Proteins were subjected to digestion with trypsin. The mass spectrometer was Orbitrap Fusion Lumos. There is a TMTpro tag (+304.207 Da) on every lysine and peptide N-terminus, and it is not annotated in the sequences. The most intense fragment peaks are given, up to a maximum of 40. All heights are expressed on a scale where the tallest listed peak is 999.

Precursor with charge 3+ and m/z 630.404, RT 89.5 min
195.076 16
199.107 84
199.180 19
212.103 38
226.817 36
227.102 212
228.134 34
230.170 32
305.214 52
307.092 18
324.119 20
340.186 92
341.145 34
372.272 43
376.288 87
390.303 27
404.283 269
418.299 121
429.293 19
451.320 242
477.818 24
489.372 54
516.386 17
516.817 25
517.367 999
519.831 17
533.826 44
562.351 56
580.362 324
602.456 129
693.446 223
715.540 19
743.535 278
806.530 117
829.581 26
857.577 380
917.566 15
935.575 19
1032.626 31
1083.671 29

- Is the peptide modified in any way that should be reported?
  No, nothing to report.

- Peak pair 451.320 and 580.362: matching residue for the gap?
  For a gap of 129.042, the match is glutamate (E), with residue mass 129.043.

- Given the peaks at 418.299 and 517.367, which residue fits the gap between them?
  With a residue mass of 99.068, valine (V) matches the gap of 99.068.

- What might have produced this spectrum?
  1. LVLINPELLEK [0.99]

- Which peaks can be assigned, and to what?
  517.37  b2
857.58  b5
580.36  y2
743.54  b4
451.32  y1
693.45  y3
227.10  internal-PE
602.46  a3
418.30  b1
806.53  y4
340.19  internal-PEL
199.11  internal-PE-CO
562.35  y2-H2O
489.37  a2
305.21  whole tag
212.10  internal-NP
341.15  internal-NPE
228.13  internal-IN
1032.63  y6
1083.67  b7
390.30  a1
829.58  a5
516.82  y6^2
935.58  y5
715.54  a4
917.57  y5-H2O

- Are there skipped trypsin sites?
  The peptide contains none.

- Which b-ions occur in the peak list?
  b1, b2, b4, b5 and b7.